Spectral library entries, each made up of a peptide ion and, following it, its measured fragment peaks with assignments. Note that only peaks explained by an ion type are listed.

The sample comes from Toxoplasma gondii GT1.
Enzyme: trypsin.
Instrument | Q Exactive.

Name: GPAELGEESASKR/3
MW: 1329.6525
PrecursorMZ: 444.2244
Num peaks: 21
102.055 765 immonium E
112.087 155 immonium R-NH3
127.087 999 a(2)
155.082 912 b(2)
175.119 847 y(1)
226.119 373 b(3)
298.141 143 int PAE
330.178 211 y(6)-H2O(2+)
390.247 254 y(3)
394.698 189 y(7)-H2O(2+)
425.218 261 y(12)(3+)
432.214 534 y(8)(2+)
461.287 305 y(4)
488.757 558 y(9)(2+)
548.316 690 y(5)
553.278 148 y(10)(2+)
588.794 321 y(11)(2+)
677.356 481 y(6)
806.398 253 y(7)
863.423 774 y(8)
976.510 220 y(9)
Certainty: 0.99

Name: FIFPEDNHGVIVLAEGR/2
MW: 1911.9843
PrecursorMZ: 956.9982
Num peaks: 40
175.119 60 y(1)
227.101 39 int PE
232.140 237 y(2)
233.164 454 a(2)
245.128 48 int FP
261.159 416 b(2)
342.130 90 int PED
361.184 70 y(3)
432.219 136 y(4)
456.170 71 int PEDN
489.197 53 int FPED
525.808 47 y(10)(2+)
545.304 179 y(5)
582.829 43 y(11)(2+)
593.228 84 int PEDNH
640.341 76 y(12)(2+)
644.371 207 y(6)
650.255 37 int PEDNHG
704.859 48 y(13)(2+)
744.383 62 y(14)-H2O(2+)
744.876 179 y(14)-NH3(2+)
753.387 999 y(14)(2+)
757.453 251 y(7)
817.917 79 y(15)-H2O(2+)
818.411 151 y(15)-NH3(2+)
826.922 506 y(15)(2+)
856.523 114 y(8)
913.543 641 y(9)
948.483 65 precursor-NH3(2+)
1000.452 45 b(8)
1050.605 238 y(10)
1057.480 36 b(9)
1156.533 66 b(10)
1164.648 221 y(11)
1269.627 53 b(11)
1279.667 125 y(12)
1408.717 96 y(13)
1488.761 46 y(14)-NH3
1505.770 603 y(14)
1652.838 93 y(15)
Certainty: 0.99

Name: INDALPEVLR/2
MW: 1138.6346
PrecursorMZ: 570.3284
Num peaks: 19
84.045 142 immonium E-H2O
86.097 999 immonium L/I
102.055 115 immonium E
175.119 124 y(1)
228.135 100 b(2)
301.114 153 int NDA
343.161 145 b(3)
387.272 51 y(3)
397.172 89 b(4)-NH3
414.198 97 b(4)
510.255 66 b(5)-NH3
595.357 55 y(5)-H2O
596.338 50 y(5)-NH3
613.367 819 y(5)
726.453 179 y(6)
753.372 77 b(7)
797.488 176 y(7)
912.516 232 y(8)
1026.559 116 y(9)
Certainty: 0.99

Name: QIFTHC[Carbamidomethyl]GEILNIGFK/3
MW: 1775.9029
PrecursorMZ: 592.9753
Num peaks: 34
129.102 749 y(1)-H2O
130.086 331 y(1)-NH3
133.043 198 immonium C(cam)
147.112 543 y(1)
200.139 197 int LN-CO
214.154 513 a(2)
224.138 189 b(2)-H2O
228.134 294 int LN
239.113 198 int TH
294.180 244 y(2)
351.202 640 y(3)
385.176 163 b(6)-H2O(2+)
464.285 500 y(4)
472.253 189 b(4)-H2O
478.210 473 b(8)-H2O(2+)
534.748 245 b(9)-H2O(2+)
578.328 692 y(5)
587.298 198 precursor-NH3(3+)
591.296 163 b(10)-H2O(2+)
609.312 174 b(5)-H2O
610.300 195 b(5)-NH3
644.331 440 y(11)(2+)
648.311 149 b(11)-H2O(2+)
691.412 999 y(6)
694.850 151 y(12)(2+)
695.355 152 y(12)(2+)+i
768.390 174 y(13)(2+)
770.335 145 b(6)-NH3
804.499 447 y(7)
827.345 235 b(7)-NH3
956.391 911 b(8)-NH3
990.558 494 y(9)
1069.479 238 b(9)-NH3
1150.595 433 y(10)
Certainty: 0.99

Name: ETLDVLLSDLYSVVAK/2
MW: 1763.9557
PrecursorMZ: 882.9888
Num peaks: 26
129.102 135 y(1)-H2O
136.076 208 immonium Y
213.087 320 b(2)-H2O
218.148 198 y(2)
229.119 194 int LD
231.097 225 b(2)
317.217 263 y(3)
326.173 215 b(3)-H2O
328.185 150 int LDV
416.288 126 y(4)
429.233 214 int TLDV
441.197 543 b(4)-H2O
459.208 253 b(4)
503.315 232 y(5)
530.281 108 a(5)
540.264 258 b(5)-H2O
558.272 251 b(5)
653.352 187 b(6)-H2O
671.361 168 b(6)
779.457 183 y(7)
894.479 155 y(8)
981.520 999 y(9)
1094.602 714 y(10)
1207.696 571 y(11)
1306.741 143 y(12)
1307.748 156 y(12)+i
Certainty: 0.99